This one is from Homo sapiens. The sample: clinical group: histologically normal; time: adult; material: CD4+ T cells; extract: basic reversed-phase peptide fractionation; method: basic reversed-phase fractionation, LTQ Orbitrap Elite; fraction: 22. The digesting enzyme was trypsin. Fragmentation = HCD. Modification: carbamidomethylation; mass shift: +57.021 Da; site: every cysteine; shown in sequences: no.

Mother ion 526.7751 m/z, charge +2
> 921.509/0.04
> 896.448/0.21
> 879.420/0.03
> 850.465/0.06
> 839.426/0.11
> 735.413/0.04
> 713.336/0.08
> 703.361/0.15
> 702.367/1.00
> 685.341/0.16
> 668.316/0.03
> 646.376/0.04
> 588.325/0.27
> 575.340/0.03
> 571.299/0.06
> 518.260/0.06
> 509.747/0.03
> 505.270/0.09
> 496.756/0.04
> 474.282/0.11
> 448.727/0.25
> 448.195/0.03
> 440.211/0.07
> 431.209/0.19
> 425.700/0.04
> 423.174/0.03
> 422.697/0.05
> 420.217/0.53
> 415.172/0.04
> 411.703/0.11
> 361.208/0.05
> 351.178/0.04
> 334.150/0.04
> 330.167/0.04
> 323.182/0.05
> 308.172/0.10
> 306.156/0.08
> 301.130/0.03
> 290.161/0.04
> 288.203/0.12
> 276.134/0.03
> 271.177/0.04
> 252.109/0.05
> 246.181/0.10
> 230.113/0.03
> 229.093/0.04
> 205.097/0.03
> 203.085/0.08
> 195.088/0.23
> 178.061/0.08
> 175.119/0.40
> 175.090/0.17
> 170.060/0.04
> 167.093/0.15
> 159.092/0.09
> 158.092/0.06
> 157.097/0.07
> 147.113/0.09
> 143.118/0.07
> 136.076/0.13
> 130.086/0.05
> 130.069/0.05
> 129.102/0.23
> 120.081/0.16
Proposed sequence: [Carbamyl]-LGHNNWLR
Chance of being right: 99%
Modified residues: carbamylation on the N-terminus
Formula: C46H69N17O12
Theoretical neutral mass: 1051.5312 Da
Precursor error: +4.3 ppm
Bond coverage: 7 of 7
Source protein: E3 ubiquitin-protein ligase UBR4 (UBR4, Q5T4S7)
Residues: 4123-4130
Measured neutral mass: 1051.536 Da
Residues whose order the peaks leave open: none
Peak annotations: y1 175.119 | y2 288.203 | y3 474.282 | y4 588.325 | y5 702.367 | y6 839.426 | y6++ 420.217 | y7 896.448 | y7++ 448.727 | b1 157.097 | b3 351.178 | y1-NH3 158.092 | y2-NH3 271.177 | y4-NH3 571.299 | y5-NH3 685.341 | y6-NH3++ 411.703 | y7-NH3 879.420 | y7-NH3++ 440.211 | b4-NH3 448.195 | a1 129.102 | a3 323.182 | prec-NH3++ 518.260 | int. GH-CO 167.093 | int. GH 195.088 | int. NN 229.093 | int. HN 252.109 | int. NW 301.130 | int. NNW 415.172 | int. GHNN 423.174 | imm W 159.092